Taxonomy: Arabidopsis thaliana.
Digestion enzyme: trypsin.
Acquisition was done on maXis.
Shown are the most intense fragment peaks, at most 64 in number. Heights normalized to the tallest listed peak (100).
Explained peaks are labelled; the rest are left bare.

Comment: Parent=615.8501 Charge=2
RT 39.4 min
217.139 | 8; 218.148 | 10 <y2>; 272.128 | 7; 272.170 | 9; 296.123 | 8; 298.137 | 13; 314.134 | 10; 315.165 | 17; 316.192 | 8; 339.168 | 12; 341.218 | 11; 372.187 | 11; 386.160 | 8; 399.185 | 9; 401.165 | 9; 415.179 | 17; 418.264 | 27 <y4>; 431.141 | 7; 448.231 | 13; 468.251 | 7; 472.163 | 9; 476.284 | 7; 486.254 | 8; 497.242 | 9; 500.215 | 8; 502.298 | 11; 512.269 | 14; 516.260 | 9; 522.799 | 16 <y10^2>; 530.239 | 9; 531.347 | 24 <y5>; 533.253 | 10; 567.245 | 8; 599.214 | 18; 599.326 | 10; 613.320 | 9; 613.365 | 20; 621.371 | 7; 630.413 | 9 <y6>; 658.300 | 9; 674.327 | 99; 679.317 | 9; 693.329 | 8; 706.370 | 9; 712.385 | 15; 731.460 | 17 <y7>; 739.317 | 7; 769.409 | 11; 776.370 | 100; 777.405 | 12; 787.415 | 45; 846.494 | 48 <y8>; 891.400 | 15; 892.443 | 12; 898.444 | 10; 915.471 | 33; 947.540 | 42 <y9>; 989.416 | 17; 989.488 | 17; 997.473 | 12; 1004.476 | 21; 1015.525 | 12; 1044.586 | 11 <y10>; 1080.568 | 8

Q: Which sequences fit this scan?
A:
1) VSPTDTVLTVAK - 0.99